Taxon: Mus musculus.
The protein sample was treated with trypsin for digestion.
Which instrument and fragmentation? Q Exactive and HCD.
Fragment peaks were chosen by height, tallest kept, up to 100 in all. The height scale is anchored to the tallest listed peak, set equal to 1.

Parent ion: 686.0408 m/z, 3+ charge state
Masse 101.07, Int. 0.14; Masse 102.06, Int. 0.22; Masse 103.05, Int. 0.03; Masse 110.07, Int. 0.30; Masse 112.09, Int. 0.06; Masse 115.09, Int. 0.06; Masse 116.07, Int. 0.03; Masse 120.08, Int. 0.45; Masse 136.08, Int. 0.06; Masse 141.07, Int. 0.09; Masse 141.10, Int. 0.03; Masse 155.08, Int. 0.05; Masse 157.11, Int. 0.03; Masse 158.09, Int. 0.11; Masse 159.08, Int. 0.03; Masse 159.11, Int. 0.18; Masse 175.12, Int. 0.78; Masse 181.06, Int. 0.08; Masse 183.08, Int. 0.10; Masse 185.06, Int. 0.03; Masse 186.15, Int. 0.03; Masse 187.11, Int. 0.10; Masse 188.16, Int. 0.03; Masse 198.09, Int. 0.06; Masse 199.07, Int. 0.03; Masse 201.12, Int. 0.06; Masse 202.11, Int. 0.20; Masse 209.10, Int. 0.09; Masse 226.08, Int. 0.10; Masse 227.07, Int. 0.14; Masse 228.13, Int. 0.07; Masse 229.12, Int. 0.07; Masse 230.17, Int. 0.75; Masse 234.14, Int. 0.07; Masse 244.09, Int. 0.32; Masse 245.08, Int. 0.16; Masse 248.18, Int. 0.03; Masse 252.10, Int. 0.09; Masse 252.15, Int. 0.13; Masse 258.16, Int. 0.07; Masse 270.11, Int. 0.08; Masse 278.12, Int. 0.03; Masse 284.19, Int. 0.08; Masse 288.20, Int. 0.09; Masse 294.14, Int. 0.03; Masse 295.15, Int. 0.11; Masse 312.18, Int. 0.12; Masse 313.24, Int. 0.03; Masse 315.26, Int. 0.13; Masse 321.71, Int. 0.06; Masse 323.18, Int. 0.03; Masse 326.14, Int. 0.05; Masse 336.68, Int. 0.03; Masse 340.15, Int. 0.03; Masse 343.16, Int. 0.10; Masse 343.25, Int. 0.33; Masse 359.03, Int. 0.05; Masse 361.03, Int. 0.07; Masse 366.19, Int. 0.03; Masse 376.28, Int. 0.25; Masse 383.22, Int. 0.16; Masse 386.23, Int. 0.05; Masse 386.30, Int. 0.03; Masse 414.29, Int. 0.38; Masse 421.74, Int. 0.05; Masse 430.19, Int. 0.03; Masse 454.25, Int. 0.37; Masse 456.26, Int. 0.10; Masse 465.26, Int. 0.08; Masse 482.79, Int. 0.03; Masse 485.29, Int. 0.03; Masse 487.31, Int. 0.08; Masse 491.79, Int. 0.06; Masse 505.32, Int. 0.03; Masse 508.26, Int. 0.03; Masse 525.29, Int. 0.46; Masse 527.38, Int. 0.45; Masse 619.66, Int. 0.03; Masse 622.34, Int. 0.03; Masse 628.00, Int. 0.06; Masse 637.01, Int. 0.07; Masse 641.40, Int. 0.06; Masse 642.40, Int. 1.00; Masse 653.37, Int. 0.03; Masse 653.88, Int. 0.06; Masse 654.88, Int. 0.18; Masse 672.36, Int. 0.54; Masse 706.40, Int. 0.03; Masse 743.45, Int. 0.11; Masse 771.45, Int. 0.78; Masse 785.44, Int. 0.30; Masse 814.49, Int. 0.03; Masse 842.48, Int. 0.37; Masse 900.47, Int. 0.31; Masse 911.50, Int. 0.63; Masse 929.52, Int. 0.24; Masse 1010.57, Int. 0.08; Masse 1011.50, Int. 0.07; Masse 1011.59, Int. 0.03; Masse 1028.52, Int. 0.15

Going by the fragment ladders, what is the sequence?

A precursor at m/z 686.0408 with charge 3+ means a neutral mass of 2055.101 Da.

y ions in order from the C-terminus, measured from water plus a proton (19.018):
y1 175.12: +156.10 = R
y2 312.18: +137.06 = H
y3 383.22: +71.04 = A
y4 454.25: +71.03 = A
y5 525.29: +71.04 = A
y6 672.36: +147.07 = F
y7 785.44: +113.08 = L/I
y8 900.47: +115.03 = D
y9 1028.52: +128.05 = Q
From the final y ion to the whole peptide (MH+): 1027.59 = an open gap

b series from the N-terminal end, starting value H+ (1.007):
b1 343.25: +342.24 = L/I with the terminal +229.16
b2 414.29: +71.04 = A
b3 527.38: +113.09 = L/I
b4 642.40: +115.02 = D
b5 771.45: +129.05 = E
b6 842.48: +71.03 = A
b7 929.52: +87.04 = S

Between the cleavages of b 929.52 and y 1028.52, by the precursor mass: 99.08 = V

Match: [TMT6plex]-IALDEASVQDLFAAAHR, calculated mass 2055.095 Da. Note that the steps do not separate L from I.

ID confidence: near certain
Ion assignments: 642.40 is b4+, 175.12 is y1+, 771.45 is b5+, 230.17 is intact tag, 911.50 is b7-H2O+, 672.36 is y6+, 525.29 is y5+, 527.38 is b3+, 120.08 is imm F, 414.29 is b2+, 842.48 is b6+, 454.25 is y4+, 343.25 is b1+, 244.09 is internal QD, 900.47 is y8+, 785.44 is y7+, 110.07 is imm H, 929.52 is b7+, 102.06 is imm E, 159.11 is internal SV-CO, 383.22 is y3+, 245.08 is internal DE, 1028.52 is y9+, 101.07 is imm Q, 227.07 is internal DE-H2O, 315.26 is a1+, 312.18 is y2+, 743.45 is a5+, 158.09 is y1-NH3+, 295.15 is y2-NH3+, 187.11 is internal SV, 343.16 is internal VQD, 141.07 is internal AS-H2O, 209.10 is internal AH, 1010.57 is b8-H2O+, 228.13 is internal VQ, 1011.50 is y9-NH3+, 229.12 is internal LD, 112.09 is imm R-NH3, 201.12 is internal LD-CO, 366.19 is y3-NH3+, 159.08 is internal AS, 336.68 is y6++, 814.49 is a6+, 386.30 is a2+, 508.26 is y5-NH3+, 430.19 is internal SVQD, 157.11 is y1-H2O+